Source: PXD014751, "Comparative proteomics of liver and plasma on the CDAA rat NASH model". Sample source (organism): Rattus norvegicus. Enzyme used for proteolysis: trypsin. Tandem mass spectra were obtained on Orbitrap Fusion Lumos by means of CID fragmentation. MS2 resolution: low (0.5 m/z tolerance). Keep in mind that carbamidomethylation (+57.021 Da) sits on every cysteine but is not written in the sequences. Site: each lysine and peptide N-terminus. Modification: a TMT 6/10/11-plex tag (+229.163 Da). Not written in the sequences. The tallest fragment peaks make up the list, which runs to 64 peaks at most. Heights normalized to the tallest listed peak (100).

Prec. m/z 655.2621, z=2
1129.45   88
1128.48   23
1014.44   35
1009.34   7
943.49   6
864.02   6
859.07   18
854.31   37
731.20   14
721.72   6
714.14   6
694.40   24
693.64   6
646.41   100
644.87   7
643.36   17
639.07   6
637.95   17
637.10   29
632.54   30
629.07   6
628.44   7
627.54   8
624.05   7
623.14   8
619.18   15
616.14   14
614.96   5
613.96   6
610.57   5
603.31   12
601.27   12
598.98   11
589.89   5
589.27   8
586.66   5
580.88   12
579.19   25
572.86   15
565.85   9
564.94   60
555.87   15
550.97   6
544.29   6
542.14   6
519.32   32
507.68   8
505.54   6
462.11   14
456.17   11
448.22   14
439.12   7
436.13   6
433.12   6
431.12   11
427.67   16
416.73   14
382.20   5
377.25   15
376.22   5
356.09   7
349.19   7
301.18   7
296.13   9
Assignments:
- 296.13: y2
- 456.17: y3
- 616.14: y4
- 731.20: y5
- 1009.34: y7
- 301.18: b1
- 448.22: b2
- 579.19: b3
- 694.40: b4
- 854.31: b5
- 1014.44: b6
- 1128.48: b7
- 439.12: y3-NH3
- 714.14: y5-NH3
- 646.41: parent-H2O++
Putative IDs:
* AFMDCCNY 0.99
PTMs: only the fixed ones | Molecular formula: C52[13C]4H81N12[15N]O17S3 | Mass error: -3.3 ppm | Matched intensity: 34% | Cleavages seen: 7 of 7 | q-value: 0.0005 | Organism: Rattus norvegicus | Precursor neutral mass: 1308.510 Da | Specificity: one end was not made by the enzyme